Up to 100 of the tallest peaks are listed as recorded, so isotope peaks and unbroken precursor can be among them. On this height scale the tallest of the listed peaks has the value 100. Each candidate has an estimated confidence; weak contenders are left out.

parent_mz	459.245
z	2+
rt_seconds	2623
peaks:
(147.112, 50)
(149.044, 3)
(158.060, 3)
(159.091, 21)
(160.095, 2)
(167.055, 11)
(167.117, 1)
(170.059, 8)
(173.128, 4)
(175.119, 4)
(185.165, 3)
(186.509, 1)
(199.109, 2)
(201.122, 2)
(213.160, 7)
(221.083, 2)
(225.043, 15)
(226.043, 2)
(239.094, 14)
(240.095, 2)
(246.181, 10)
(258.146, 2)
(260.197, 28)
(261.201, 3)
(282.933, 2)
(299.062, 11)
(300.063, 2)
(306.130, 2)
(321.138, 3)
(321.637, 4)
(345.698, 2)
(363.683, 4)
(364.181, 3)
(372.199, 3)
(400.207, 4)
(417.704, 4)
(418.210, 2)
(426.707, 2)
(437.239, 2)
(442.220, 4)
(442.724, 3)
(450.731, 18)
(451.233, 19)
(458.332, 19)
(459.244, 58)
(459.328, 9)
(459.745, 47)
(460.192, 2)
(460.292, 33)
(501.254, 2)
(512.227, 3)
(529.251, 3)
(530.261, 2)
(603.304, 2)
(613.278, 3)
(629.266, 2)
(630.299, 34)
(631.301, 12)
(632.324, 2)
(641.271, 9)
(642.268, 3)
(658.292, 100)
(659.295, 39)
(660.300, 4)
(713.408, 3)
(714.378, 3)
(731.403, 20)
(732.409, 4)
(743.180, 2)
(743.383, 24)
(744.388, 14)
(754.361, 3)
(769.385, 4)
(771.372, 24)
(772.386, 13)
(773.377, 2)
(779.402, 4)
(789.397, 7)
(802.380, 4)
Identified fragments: y1 +K (147.112); y2 +I (260.197); y6 (731.403); b3 +WGR (400.207); b4 +E (529.251); b5 +E (658.292); b6 +I (771.372); y4-NH3 (501.254); y6-NH3 (714.378); b4-NH3 (512.227); b5-NH3 (641.271); b5-NH3(2+) (321.138); a5 (630.299); a6 (743.383); parent-NH3(2+) (450.731); parent(2+) (459.244); imm. W (159.091); imm. W+i (160.095); y2+i (261.201); parent-NH3(2+)+i (451.233); parent(2+)+i (459.745); a5+i (631.301); b5+i (659.295); b5+2i (660.300); y6+i (732.409); a6+i (744.388)
Interpretation: WGREEIK
Confidence: 0.99
Mods: none; Molecular formula: C41H64N12O12; Monoisotopic mass: 916.4767 Da; Share of listed intensity explained: 68%; Bond coverage: 5 of 6; Taxon: Bdellovibrio bacteriovorus; Order not shown by the fragments: G2-R3

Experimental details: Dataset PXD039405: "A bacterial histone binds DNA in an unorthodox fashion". Experimental condition: organism: Bdellovibrio bacteriovorus; material: cells; extract: whole cell extract; method: Q Exactive, HCD, 120 min gradient. Peptides were generated by digestion with trypsin. MS2 fragmentation method: HCD.